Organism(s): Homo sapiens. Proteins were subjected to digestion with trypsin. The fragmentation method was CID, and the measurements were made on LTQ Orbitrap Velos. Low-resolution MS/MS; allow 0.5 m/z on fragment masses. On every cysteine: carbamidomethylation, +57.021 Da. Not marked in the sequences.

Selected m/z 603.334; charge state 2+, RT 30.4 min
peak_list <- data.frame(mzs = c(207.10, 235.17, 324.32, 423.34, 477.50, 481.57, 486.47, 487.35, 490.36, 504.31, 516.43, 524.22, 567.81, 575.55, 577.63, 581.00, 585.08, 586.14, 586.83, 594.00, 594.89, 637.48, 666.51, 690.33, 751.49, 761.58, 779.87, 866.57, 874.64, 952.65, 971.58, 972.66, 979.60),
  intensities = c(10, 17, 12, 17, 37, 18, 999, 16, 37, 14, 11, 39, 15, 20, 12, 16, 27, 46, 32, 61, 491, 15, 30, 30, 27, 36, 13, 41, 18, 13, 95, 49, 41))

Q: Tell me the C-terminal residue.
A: K, lysine.

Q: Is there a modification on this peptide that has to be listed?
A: Yes, it is modified: a heavy SILAC label on K11.

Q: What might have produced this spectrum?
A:
- AYPLADAHLTK(+6.02) [near certain, 99%]

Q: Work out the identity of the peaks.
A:
* 486.47 = y9^2
* 575.55 = y5
* 690.33 = y6
* 761.58 = y7
* 971.58 = y9
* 972.66 = y9+i

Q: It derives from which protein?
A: NHP2-like protein 1 (SNU13, P55769), residues 10 to 20.

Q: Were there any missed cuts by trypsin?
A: No, none.